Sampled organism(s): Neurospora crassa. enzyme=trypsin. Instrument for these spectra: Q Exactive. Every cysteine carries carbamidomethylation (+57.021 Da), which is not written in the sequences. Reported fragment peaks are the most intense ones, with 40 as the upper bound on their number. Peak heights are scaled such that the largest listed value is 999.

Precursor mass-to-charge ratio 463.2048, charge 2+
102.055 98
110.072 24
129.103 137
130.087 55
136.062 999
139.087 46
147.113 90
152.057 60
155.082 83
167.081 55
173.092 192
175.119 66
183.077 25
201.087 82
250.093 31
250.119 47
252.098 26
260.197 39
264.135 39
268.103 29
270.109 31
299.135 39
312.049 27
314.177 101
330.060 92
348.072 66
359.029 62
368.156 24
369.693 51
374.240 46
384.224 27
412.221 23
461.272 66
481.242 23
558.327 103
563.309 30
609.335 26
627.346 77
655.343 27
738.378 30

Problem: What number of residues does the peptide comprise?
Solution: Residues: 8.

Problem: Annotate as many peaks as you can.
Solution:
a2: 173.092
y1-H2O: 129.103
y5: 558.327
y6-H3PO4++: 314.177
immonium E: 102.055
y1: 147.113
b2: 201.087
y6-H3PO4: 627.346
y4: 461.272
y1-NH3: 130.087
y3: 374.240
int. PSN: 299.135
y2: 260.197
b3-H3PO4: 270.109
b2-H2O: 183.077
int. PSNL: 412.221

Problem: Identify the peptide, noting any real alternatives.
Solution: AES[Phospho]PSNLK (prob. 99%)